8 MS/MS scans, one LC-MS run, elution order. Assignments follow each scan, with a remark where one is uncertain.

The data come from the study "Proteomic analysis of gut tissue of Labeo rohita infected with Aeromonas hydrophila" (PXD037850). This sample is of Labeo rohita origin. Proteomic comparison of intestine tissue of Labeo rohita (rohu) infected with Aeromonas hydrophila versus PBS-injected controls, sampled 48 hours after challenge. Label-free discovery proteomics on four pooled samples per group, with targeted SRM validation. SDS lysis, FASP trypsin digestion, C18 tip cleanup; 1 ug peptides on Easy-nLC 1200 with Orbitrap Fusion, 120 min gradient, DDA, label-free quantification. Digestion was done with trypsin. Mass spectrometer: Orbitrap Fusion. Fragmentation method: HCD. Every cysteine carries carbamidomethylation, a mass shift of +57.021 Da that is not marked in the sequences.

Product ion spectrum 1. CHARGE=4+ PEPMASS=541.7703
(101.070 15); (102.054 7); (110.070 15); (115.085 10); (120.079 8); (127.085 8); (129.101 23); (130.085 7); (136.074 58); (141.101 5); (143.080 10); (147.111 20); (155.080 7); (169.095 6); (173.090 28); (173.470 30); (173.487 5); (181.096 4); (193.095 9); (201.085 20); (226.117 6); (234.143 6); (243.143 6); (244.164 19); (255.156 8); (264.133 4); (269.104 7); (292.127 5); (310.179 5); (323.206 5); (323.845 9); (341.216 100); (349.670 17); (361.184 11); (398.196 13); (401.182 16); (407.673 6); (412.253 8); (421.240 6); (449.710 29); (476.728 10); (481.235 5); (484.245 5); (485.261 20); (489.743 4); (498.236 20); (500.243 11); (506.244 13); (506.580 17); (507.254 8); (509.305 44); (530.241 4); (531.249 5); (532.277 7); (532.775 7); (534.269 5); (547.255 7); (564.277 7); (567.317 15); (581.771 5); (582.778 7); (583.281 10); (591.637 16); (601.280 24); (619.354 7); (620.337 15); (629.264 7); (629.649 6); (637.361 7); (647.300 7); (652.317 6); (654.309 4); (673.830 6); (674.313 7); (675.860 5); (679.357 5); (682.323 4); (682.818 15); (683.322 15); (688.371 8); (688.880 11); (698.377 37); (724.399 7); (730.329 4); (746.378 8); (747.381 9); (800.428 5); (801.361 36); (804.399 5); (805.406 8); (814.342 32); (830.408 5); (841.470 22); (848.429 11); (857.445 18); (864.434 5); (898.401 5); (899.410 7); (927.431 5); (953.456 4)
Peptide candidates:
#1 AEPSHHAAPPPSQGYQPAPPK 0.99
Assignments: 147.11: y1 | 244.16: y2 | 341.22: y3 | 412.25: y4 | 509.31: y5 | 255.16: y5²⁺ | 637.36: y6 | 800.43: y7 | 857.45: y8 | 201.09: b2 | 730.33: b7 | 801.36: b8 | 401.18: b8²⁺ | 898.40: b9 | 449.71: b9²⁺ | 498.24: b10²⁺ | 654.31: b13²⁺ | 682.82: b14²⁺ | 129.10: y1-H2O | 130.09: y1-NH3 | 323.21: y3-H2O | 620.34: y6-NH3 | 673.83: y13-NH3²⁺ | 674.31: b14-NH3²⁺ | 173.09: a2 | 115.09: int. AA-CO | 141.10: int. AP-CO | 143.08: int. AA | 169.10: int. AP | 226.12: int. QP | 264.13: int. YQ-CO | 292.13: int. YQ | 507.25: int. PPPSQ | 530.24: int. PSHHA | 564.28: int. PPPSQG | 601.28: int. PSHHAA | 101.07: Imm-Q | 102.05: Imm-E | 110.07: Imm-H | 136.07: Imm-Y | 683.32: b14²⁺ isotope

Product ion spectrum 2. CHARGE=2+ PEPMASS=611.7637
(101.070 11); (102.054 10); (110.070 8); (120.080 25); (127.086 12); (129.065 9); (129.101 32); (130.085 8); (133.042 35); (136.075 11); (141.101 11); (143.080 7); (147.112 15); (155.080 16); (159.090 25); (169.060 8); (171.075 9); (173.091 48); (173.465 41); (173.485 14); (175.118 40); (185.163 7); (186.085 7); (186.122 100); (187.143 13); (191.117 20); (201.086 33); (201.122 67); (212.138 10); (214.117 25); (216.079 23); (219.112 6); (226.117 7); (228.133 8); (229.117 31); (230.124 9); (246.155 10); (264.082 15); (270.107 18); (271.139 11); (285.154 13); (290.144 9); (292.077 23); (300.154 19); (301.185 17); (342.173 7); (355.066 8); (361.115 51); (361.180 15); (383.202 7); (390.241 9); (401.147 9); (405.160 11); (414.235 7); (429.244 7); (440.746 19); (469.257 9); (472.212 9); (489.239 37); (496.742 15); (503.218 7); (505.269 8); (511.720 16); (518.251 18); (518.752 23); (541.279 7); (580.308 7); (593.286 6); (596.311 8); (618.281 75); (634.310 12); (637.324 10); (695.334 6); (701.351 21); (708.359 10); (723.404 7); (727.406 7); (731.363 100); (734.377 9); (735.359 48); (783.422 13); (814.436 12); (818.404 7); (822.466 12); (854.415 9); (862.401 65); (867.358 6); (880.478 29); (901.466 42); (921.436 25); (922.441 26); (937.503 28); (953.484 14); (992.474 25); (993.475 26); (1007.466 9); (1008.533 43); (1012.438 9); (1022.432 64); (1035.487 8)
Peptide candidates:
#1 AECMLEQADR 0.99
Assignments: 175.12: y1 | 290.14: y2 | 361.18: y3 | 489.24: y4 | 618.28: y5 | 731.36: y6 | 862.40: y7 | 1022.43: y8 | 511.72: y8²⁺ | 201.09: b2 | 361.12: b3 | 472.21: y4-NH3 | 173.09: a2 | 405.16: int. CML | 101.07: Imm-Q | 102.05: Imm-E | 133.04: Imm-C(cam)
Probable co-eluting peptide: DIAWTEDSKR, 2+, precursor 610.80. Ions: 229.12: b2 | 300.15: b3 | 390.24: y3 | 505.27: y4 | 634.31: y5 | 735.36: y6 | 921.44: y7 | 992.47: y8

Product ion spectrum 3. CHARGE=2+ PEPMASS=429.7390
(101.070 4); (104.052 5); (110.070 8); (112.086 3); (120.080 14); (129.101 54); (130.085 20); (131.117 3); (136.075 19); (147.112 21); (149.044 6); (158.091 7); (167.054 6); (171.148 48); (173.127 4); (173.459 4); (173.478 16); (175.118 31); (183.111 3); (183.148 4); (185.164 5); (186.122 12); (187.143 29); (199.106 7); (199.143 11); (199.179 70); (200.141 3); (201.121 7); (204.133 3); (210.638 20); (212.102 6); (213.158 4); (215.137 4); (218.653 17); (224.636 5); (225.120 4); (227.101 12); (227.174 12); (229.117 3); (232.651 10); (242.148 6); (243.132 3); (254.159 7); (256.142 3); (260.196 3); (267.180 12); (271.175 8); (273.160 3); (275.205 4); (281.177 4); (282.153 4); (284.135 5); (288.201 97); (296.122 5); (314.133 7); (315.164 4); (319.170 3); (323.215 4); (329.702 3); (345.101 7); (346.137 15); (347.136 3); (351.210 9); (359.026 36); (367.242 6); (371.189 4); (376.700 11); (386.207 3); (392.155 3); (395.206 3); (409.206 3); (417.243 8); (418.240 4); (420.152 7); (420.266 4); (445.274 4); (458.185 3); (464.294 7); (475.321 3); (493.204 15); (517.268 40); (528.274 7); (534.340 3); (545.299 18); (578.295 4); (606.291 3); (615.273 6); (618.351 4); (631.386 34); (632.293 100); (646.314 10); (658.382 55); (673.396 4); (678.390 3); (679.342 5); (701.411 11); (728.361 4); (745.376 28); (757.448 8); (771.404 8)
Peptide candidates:
#1 LLDGGDLR 0.99
Assignments: 175.12: y1 | 288.20: y2 | 517.27: y5 | 632.29: y6 | 745.38: y7 | 227.17: b2 | 158.09: y1-NH3 | 271.18: y2-NH3 | 615.27: y6-NH3 | 199.18: a2 | 345.10: int. DGGD | 112.09: Imm-R-NH3
Probable co-eluting peptide: LPRPPPPEMPESLKK, 4+, precursor 429.74. Ions: 147.11: y1 | 275.21: y2 | 367.24: b3 | 464.29: b4 | 475.32: y4 | 701.41: y6

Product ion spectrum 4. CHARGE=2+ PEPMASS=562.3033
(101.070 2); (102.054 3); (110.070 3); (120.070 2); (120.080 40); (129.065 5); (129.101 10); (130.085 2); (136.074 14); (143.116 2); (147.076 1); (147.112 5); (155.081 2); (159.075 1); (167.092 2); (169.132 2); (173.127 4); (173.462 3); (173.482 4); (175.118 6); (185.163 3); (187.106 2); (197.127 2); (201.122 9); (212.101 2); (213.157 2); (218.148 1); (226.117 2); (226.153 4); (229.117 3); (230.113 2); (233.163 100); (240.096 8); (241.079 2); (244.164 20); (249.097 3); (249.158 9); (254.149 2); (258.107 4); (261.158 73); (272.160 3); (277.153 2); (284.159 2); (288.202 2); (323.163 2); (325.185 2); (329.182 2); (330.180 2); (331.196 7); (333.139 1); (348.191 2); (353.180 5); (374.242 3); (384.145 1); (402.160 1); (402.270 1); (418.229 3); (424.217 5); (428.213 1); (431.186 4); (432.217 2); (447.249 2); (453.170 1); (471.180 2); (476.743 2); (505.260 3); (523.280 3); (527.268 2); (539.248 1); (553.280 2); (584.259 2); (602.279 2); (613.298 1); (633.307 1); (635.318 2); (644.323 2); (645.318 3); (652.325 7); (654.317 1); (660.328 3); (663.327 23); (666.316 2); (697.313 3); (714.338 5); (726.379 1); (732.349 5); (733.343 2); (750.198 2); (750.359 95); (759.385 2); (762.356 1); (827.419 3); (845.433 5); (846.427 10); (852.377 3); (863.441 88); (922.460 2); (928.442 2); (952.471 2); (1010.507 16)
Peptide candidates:
#1 LFISTGSSSPK 0.99
Assignments: 147.11: y1 | 244.16: y2 | 331.20: y3 | 418.23: y4 | 505.26: y5 | 663.33: y7 | 750.36: y8 | 863.44: y9 | 1010.51: y10 | 261.16: b2 | 374.24: b3 | 129.10: y1-H2O | 130.09: y1-NH3 | 226.15: y2-H2O | 645.32: y7-H2O | 323.16: y7-H2O²⁺ | 732.35: y8-H2O | 845.43: y9-H2O | 233.16: a2 | 159.08: int. TG | 173.13: int. IS-CO | 201.12: int. IS | 330.18: int. FIS-H2O | 333.14: int. STGS | 348.19: int. FIS | 120.08: Imm-F

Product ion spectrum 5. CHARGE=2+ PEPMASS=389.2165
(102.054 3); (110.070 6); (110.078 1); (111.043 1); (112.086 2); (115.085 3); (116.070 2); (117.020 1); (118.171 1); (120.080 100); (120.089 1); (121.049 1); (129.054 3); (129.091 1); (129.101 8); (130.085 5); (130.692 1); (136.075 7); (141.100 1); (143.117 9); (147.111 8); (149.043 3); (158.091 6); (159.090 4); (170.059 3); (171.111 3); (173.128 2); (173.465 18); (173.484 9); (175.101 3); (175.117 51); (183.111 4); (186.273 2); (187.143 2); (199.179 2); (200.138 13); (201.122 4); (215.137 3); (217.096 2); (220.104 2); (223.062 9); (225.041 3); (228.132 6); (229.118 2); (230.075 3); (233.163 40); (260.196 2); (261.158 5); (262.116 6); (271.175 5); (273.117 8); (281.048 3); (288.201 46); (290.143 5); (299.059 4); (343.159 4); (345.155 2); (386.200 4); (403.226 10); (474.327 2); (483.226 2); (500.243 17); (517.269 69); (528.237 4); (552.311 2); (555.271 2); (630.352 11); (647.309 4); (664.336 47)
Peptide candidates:
#1 LFQGANK 0.40
Assignments: 147.11: y1 | 664.34: y6 | 261.16: b2 | 517.27: b5 | 129.10: y1-H2O | 130.09: y1-NH3 | 647.31: y6-NH3 | 500.24: b5-NH3 | 233.16: a2 | 120.08: Imm-F

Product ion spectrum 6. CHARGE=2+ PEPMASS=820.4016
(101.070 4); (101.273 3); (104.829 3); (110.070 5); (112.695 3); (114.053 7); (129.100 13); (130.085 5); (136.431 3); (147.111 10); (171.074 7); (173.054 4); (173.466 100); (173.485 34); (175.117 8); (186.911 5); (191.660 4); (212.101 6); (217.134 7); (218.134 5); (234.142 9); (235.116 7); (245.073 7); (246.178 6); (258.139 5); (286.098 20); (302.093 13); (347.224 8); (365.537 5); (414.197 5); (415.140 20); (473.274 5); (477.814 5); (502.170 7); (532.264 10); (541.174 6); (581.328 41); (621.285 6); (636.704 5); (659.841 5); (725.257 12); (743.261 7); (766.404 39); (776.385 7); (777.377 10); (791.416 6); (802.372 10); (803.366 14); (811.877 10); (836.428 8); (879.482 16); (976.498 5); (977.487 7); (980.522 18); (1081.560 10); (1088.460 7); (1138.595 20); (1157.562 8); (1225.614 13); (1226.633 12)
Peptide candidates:
#1 [Acetyl]-AGDESGTTLGQPHLSK 0.90
Assignments: 147.11: y1 | 234.14: y2 | 347.22: y3 | 581.33: y5 | 766.40: y7 | 114.05: b1 | 171.07: b2 | 286.10: b3 | 415.14: b4 | 502.17: b5 | 129.10: y1-H2O | 130.09: y1-NH3 | 811.88: precursor-NH3²⁺ | 101.07: Imm-Q | 110.07: Imm-H

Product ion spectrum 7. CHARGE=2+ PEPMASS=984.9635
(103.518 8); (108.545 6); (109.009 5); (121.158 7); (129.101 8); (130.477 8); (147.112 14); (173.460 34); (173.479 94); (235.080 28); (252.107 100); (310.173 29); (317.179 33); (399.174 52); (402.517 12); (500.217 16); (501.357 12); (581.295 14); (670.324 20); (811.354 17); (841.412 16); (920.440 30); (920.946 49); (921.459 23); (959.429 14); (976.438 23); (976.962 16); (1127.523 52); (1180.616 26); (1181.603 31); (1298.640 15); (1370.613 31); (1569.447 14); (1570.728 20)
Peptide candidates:
#1 NHFTVAQNEQFDEVYK 0.90
Assignments: 147.11: y1 | 310.17: y2 | 1370.61: y11 | 1570.73: y13 | 252.11: b2 | 399.17: b3 | 500.22: b4 | 670.32: b6 | 129.10: y1-H2O | 235.08: b2-NH3 | 976.44: precursor-NH3²⁺

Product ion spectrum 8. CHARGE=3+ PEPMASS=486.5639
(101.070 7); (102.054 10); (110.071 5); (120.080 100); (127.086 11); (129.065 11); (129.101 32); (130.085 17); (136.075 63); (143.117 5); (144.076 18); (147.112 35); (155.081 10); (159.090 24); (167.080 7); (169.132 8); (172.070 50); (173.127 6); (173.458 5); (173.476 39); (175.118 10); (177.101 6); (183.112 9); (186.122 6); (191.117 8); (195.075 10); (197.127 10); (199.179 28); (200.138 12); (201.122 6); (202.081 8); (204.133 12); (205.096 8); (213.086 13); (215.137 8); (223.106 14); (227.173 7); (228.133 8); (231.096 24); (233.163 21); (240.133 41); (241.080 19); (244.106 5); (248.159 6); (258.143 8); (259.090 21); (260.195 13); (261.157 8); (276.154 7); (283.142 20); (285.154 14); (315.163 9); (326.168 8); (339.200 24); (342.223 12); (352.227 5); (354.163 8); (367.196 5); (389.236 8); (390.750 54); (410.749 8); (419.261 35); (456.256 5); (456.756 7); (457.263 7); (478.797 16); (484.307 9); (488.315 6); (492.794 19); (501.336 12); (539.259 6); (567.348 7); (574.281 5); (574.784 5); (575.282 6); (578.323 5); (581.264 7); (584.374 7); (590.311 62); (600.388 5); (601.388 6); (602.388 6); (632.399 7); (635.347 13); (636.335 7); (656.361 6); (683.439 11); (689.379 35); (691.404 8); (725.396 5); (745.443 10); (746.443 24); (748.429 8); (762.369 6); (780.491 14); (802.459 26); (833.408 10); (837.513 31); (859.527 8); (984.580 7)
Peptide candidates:
#1 YFAGWADKWEGK 0.90
Organism: Labeo rohita
Assignments: 147.11: y1 | 204.13: y2 | 762.37: y6 | 833.41: y7 | 574.28: y10²⁺ | 129.10: y1-H2O | 130.09: y1-NH3 | 186.12: y2-H2O | 315.16: y3-H2O | 283.14: a2 | 102.05: Imm-E | 120.08: Imm-F | 136.08: Imm-Y | 159.09: Imm-W | 574.78: y10²⁺ isotope | 575.28: y10²⁺ 2nd isotope